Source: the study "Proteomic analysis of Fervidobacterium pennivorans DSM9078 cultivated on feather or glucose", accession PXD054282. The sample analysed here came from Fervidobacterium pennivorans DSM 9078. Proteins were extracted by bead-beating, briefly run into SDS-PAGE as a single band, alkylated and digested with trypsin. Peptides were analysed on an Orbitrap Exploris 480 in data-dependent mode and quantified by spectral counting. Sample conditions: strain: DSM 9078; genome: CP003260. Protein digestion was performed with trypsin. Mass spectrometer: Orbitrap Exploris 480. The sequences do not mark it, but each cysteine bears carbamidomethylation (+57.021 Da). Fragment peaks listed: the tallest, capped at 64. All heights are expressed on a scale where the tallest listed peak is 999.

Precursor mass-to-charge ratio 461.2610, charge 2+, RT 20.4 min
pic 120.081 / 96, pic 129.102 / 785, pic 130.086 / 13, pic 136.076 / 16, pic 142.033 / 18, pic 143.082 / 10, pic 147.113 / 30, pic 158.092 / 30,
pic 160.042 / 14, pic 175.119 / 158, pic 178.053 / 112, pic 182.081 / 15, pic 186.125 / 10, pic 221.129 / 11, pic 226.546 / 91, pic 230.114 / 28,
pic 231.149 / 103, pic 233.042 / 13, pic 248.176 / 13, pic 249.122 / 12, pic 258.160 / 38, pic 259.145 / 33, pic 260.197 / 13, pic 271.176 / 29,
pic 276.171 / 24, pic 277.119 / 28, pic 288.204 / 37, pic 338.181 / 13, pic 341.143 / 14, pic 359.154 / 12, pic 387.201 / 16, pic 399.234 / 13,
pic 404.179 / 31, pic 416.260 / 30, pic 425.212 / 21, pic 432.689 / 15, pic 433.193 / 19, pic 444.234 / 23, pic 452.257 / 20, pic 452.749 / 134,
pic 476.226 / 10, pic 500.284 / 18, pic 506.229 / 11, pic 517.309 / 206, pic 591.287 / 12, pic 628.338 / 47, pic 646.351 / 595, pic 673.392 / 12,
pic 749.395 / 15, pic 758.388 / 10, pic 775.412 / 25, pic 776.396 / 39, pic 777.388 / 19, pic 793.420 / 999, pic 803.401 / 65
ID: KFETQLR - 0.99
Mods: none | Calculated mass: 920.5080 Da | Precursor mass error: -0.6 ppm | Share of listed intensity explained: 64% | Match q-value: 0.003 | Taxon: Fervidobacterium pennivorans | Observed mass: 920.507 Da | Specificity: one end was not made by the enzyme
Assigned peaks:
pic 120.081 / 96 [Imm-F], pic 129.102 / 785 [unknown], pic 130.086 / 13 [unknown], pic 136.076 / 16 [unknown], pic 142.033 / 18 [unknown], pic 143.082 / 10 [unknown], pic 147.113 / 30 [unknown], pic 158.092 / 30 [y1-NH3],
pic 160.042 / 14 [unknown], pic 175.119 / 158 [y1], pic 178.053 / 112 [unknown], pic 182.081 / 15 [unknown], pic 186.125 / 10 [unknown], pic 221.129 / 11 [unknown], pic 226.546 / 91 [unknown], pic 230.114 / 28 [internal TQ],
pic 231.149 / 103 [unknown], pic 233.042 / 13 [unknown], pic 248.176 / 13 [a2], pic 249.122 / 12 [internal FE-CO], pic 258.160 / 38 [b2-H2O], pic 259.145 / 33 [b2-NH3], pic 260.197 / 13 [unknown], pic 271.176 / 29 [y2-NH3],
pic 276.171 / 24 [b2], pic 277.119 / 28 [internal FE], pic 288.204 / 37 [y2], pic 338.181 / 13 [unknown], pic 341.143 / 14 [internal ETQ-H2O], pic 359.154 / 12 [internal ETQ], pic 387.201 / 16 [b3-H2O], pic 399.234 / 13 [y3-NH3],
pic 404.179 / 31 [unknown], pic 416.260 / 30 [y3], pic 425.212 / 21 [unknown], pic 432.689 / 15 [unknown], pic 433.193 / 19 [unknown], pic 444.234 / 23 [unknown], pic 452.257 / 20 [parent-H2O++], pic 452.749 / 134 [parent-NH3++],
pic 476.226 / 10 [unknown], pic 500.284 / 18 [y4-NH3], pic 506.229 / 11 [unknown], pic 517.309 / 206 [y4], pic 591.287 / 12 [unknown], pic 628.338 / 47 [y5-H2O], pic 646.351 / 595 [y5], pic 673.392 / 12 [unknown],
pic 749.395 / 15 [unknown], pic 758.388 / 10 [unknown], pic 775.412 / 25 [y6-H2O], pic 776.396 / 39 [y6-NH3], pic 777.388 / 19 [unknown], pic 793.420 / 999 [y6], pic 803.401 / 65 [unknown]